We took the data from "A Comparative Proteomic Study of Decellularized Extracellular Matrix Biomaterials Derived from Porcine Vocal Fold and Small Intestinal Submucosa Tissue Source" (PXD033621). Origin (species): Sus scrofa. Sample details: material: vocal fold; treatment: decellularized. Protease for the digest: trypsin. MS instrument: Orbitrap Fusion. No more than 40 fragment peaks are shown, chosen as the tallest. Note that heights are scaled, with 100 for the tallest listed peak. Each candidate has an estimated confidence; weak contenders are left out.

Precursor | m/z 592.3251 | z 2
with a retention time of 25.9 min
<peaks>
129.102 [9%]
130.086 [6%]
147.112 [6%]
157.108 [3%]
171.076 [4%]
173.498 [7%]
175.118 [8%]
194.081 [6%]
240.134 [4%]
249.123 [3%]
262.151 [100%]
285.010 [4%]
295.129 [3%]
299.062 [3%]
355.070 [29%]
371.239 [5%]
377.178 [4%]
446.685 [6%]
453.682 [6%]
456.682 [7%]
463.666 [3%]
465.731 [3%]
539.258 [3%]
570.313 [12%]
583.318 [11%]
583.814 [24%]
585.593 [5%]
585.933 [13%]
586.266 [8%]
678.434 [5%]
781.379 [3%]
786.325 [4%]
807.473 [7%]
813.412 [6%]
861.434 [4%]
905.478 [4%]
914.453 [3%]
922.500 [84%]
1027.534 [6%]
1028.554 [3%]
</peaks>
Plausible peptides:
- RLTPPLEDSR (0.99)
Molecular formula: C50H86N16O17
Precursor mass error: -0.0 ppm
Share of listed intensity explained: 63%
Backbone bonds with an ion: 7 of 9
Precursor neutral mass: 1182.636 Da
Residues the ladder does not order: P4-L6
Peak labels:
<peaks>
129.102 [9%] <n/a>
130.086 [6%] <n/a>
147.112 [6%] <n/a>
157.108 [3%] <y1-H2O+>
171.076 [4%] <n/a>
173.498 [7%] <n/a>
175.118 [8%] <y1+>
194.081 [6%] <n/a>
240.134 [4%] <n/a>
249.123 [3%] <n/a>
262.151 [100%] <y2+>
285.010 [4%] <n/a>
295.129 [3%] <n/a>
299.062 [3%] <n/a>
355.070 [29%] <n/a>
371.239 [5%] <b3+>
377.178 [4%] <y3+>
446.685 [6%] <n/a>
453.682 [6%] <n/a>
456.682 [7%] <n/a>
463.666 [3%] <n/a>
465.731 [3%] <n/a>
539.258 [3%] <n/a>
570.313 [12%] <n/a>
583.318 [11%] <parent-H2O++>
583.814 [24%] <parent-NH3++>
585.593 [5%] <n/a>
585.933 [13%] <n/a>
586.266 [8%] <n/a>
678.434 [5%] <b6+>
781.379 [3%] <n/a>
786.325 [4%] <n/a>
807.473 [7%] <b7+>
813.412 [6%] <y7+>
861.434 [4%] <n/a>
905.478 [4%] <b8-NH3+>
914.453 [3%] <y8+>
922.500 [84%] <b8+>
1027.534 [6%] <y9+>
1028.554 [3%] <n/a>
</peaks>